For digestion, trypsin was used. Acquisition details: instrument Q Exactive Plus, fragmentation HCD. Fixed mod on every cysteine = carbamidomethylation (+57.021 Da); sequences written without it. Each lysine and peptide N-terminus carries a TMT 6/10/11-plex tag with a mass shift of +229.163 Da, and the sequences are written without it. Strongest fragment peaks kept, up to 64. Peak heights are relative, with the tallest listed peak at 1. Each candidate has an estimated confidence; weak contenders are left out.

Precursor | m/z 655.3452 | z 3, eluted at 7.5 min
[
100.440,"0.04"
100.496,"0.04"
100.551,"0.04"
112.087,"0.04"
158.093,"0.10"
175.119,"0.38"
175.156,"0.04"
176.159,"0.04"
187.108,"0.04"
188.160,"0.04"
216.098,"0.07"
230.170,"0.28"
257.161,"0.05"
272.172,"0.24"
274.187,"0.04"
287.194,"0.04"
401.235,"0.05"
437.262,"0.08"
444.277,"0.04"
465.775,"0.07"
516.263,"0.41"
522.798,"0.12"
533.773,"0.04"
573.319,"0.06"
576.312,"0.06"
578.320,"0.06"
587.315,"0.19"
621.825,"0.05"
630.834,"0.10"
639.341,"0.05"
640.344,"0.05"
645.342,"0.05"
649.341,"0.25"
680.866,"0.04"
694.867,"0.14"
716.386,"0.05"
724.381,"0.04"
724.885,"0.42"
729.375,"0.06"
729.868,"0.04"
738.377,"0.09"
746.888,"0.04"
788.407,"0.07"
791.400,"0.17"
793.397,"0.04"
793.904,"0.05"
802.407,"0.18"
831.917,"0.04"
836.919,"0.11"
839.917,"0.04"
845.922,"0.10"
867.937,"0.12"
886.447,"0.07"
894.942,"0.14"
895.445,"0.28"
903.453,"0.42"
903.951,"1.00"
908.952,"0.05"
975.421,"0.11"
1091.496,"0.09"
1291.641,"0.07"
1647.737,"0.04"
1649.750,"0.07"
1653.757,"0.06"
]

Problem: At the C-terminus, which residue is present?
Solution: R (arginine).

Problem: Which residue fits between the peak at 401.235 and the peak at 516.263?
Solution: A residue mass of 115.027, that of aspartate (D), matches the observed gap of 115.028.

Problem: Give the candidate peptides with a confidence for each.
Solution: GNDKGNESQSQSVR - 0.99

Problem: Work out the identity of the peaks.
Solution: y11^2+ 724.885; b3 516.263; y1 175.119; b13^2+ 895.445; tag ion 230.170; p-H2O^3+ 649.341; b7^2+ 587.315; b11^2+ 802.407; y7 791.400; b9^2+ 694.867; b6^2+ 522.798; b12-H2O^2+ 836.919; y1-NH3 158.093; b8^2+ 630.834; b12^2+ 845.922; b10^2+ 738.377; y10 1091.496; b4^2+ 437.262; int. SQ 216.098; b5^2+ 465.775; b13-H2O^2+ 886.447; b7-H2O^2+ 578.320; y5 576.312; b10-H2O^2+ 729.375; b2 401.235; y2-NH3 257.161; b11-NH3^2+ 793.904; b8-H2O^2+ 621.825; b10-NH3^2+ 729.868; b11-H2O^2+ 793.397; y2 274.187; b1 287.194; imm(R-NH3) 112.087; int. SV 187.108

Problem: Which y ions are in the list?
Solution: y1, y2, y5, y7, y10 and y11.

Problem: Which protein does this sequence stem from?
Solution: Target of EGR1 protein 1 (TOE1, F1N9P8), residues 133 to 146.

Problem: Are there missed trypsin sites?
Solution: No cut occurred after K4, so the count is 1.